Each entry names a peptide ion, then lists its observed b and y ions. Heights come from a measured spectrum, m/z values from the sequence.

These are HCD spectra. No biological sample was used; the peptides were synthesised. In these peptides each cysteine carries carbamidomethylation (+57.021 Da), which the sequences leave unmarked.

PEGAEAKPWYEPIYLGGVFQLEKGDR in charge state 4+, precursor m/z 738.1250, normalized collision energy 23
159.092	6	y4^3+
175.119	17	y1
227.103	25	b2
347.167	4	y3
355.161	5	b4
475.262	4	y4
483.738	4	b9^2+
496.762	6	y8^2+
555.241	7	b6
564.642	66	y15^3+
574.807	8	y10^2+
603.317	46	y11^2+
629.791	22	b11^2+
659.859	27	y12^2+
678.317	6	b12^2+
683.336	8	b7
717.389	15	y6
734.859	41	b13^2+
741.391	67	y13^2+
756.388	15	y19^3+
797.933	11	y14^2+
816.391	6	b14^2+
822.765	16	y21^3+
845.448	6	y7
846.459	100	y15^2+
865.780	14	y22^3+
908.466	39	y24^3+
929.954	6	b17^2+
951.480	10	y25^3+
979.488	5	b18^2+
992.512	9	y17^2+
992.516	9	y8
1258.574	5	b11

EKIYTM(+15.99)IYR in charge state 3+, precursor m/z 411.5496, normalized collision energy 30
175.119	34	y1
226.137	1	y3^2+
258.145	4	b2
299.655	3	y4^2+
318.174	7	b5^2+
338.182	88	y2
350.178	3	y5^2+
371.229	8	b3
451.266	100	y3
534.292	35	b4
552.299	1	y8^2+
598.302	19	y4
635.340	24	b5
699.349	6	y5
862.413	3	y6

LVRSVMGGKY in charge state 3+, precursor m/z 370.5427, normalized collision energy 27
182.081	16	y1
185.134	1	b3^2+
212.613	3	y4^2+
213.160	4	b2
228.650	5	b4^2+
278.133	6	y5^2+
278.184	3	b5^2+
310.176	19	y2
367.198	12	y3
369.261	8	b3
424.219	92	y4
449.234	28	y8^2+
456.293	30	b4
498.768	68	y9^2+
555.260	40	y5
555.361	100	b5
654.328	1	y6
686.402	3	b6
741.360	1	y7
743.423	1	b7
800.445	2	b8

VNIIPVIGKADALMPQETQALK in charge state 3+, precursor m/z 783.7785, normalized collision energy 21
147.113	2	y1
214.119	21	b2
260.197	1	y2
327.203	57	b3
440.287	29	b4
457.751	23	y8^2+
523.271	4	y9^2+
560.340	1	y5
596.358	4	b12^2+
636.408	1	b6
652.900	5	b13^2+
689.383	1	y6
718.421	4	b14^2+
749.492	2	b7
800.922	3	y15^2+
817.441	1	y7
857.464	2	y16^2+
906.998	1	y17^2+
914.494	30	y8
955.524	100	y18^2+
1012.066	10	y19^2+
1045.535	5	y9
1068.609	6	y20^2+
1125.630	1	y21^2+
1191.710	1	b12
1304.794	2	b13
1435.834	3	b14

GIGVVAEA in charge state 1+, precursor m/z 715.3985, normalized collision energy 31
171.113	31	b2
219.098	18	y2
228.134	57	b3
290.135	14	y3
327.203	100	b4
389.203	14	y4
426.271	24	b5
497.308	11	b6
626.351	6	b7

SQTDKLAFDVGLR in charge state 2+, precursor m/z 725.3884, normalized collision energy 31
175.119	14	y1
216.098	63	b2
288.203	3	y2
317.146	15	b3
345.224	11	y3
432.173	14	b4
444.293	72	y4
509.806	14	y9^2+
559.320	14	y5
560.267	4	b5
617.843	18	y11^2+
673.352	30	b6
706.388	37	y6
744.389	8	b7
777.425	100	y7
890.509	85	y8
1006.484	14	b9
1018.604	29	y9
1105.552	2	b10
1133.631	27	y10
1234.679	46	y11

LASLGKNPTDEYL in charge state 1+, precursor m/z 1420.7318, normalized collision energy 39
132.102	4	y1
185.128	78	b2
272.160	100	b3
295.165	14	y2
442.266	7	b5
570.361	11	b6
684.404	35	b7
737.335	8	y6

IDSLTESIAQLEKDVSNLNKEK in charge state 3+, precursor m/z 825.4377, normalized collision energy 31
147.113	2	y1
229.118	57	b2
276.155	6	y2
316.150	45	b3
404.250	8	y3
416.730	1	y7^2+
429.234	1	b4
466.264	1	y8^2+
518.293	8	y4
530.282	2	b5
587.825	3	y10^2+
631.377	4	y5
652.346	3	y11^2+
708.888	5	y12^2+
745.420	7	y6
772.396	2	b14^2+
772.918	9	y13^2+
808.436	27	y14^2+
832.452	19	y7
864.978	15	y15^2+
908.494	46	y16^2+
931.521	12	y8
973.015	44	y17^2+
1023.539	100	y18^2+
1046.548	13	y9
1058.536	1	b10
1080.081	17	y19^2+
1123.597	49	y20^2+
1174.643	11	y10
1181.111	37	y21^2+
1303.685	13	y11
1416.769	8	y12
1544.828	4	y13
1615.865	7	y14

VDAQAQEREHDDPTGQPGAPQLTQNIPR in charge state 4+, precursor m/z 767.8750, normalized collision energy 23
175.119	1	y1
272.172	18	y2
314.182	1	y5^2+
364.706	1	y6^2+
385.256	3	y3
421.248	1	y7^2+
499.299	4	y4
533.804	100	y9^2+
569.322	3	y10^2+
593.263	5	b16^3+
625.614	1	b17^3+
627.357	6	y5
640.287	1	b11^2+
644.621	10	b18^3+
646.359	15	y12^2+
668.300	6	b19^3+
697.800	3	b12^2+
724.354	1	y20^3+
728.405	17	y6
743.337	2	b21^3+
781.032	4	b22^3+
796.850	2	b14^2+
814.714	2	b23^3+
825.361	4	b15^2+
841.489	10	y7
889.390	46	b16^2+
895.415	3	b25^3+
933.109	4	b26^3+
966.428	11	b18^2+
969.548	3	y8
1001.946	63	b19^2+
1066.600	24	y9
1114.502	5	b21^2+
1171.044	1	b22^2+
1291.712	1	y12
1394.593	1	b12

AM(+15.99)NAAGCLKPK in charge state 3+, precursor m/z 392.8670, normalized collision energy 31
147.113	21	y1
219.080	21	b2
244.166	100	y2
323.191	13	y5^2+
333.123	22	b3
351.702	31	y6^2+
372.261	35	y3
387.221	27	y7^2+
404.160	20	b4
422.739	17	y8^2+
479.761	7	y9^2+
485.345	27	y4
645.375	16	y5
702.397	64	y6
773.434	46	y7
844.471	8	y8

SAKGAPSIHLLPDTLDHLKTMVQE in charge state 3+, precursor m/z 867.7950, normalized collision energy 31
148.060	17	y1
159.076	21	b2
276.119	18	y2
415.230	39	b5
425.233	100	b9^2+
481.775	72	b10^2+
538.317	39	b11^2+
712.399	21	b8
735.371	32	y6
763.880	21	y13^2+
848.455	15	y7
985.514	20	y8
1158.107	20	y21^2+
1163.633	20	b22^2+
1314.672	15	y11
1526.752	42	y13

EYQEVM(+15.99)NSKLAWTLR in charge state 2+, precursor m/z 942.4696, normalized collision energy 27
175.119	23	y1
389.251	61	y3
421.172	39	b3
550.214	15	b4
575.330	62	y4
618.332	22	y10^2+
646.367	70	y5
667.866	19	y11^2+
732.387	18	y12^2+
759.451	48	y6
796.417	100	y13^2+
877.948	23	y14^2+
974.578	22	y8
1088.621	67	y9
1235.656	82	y10
1309.609	16	b11
1334.725	46	y11
1463.767	65	y12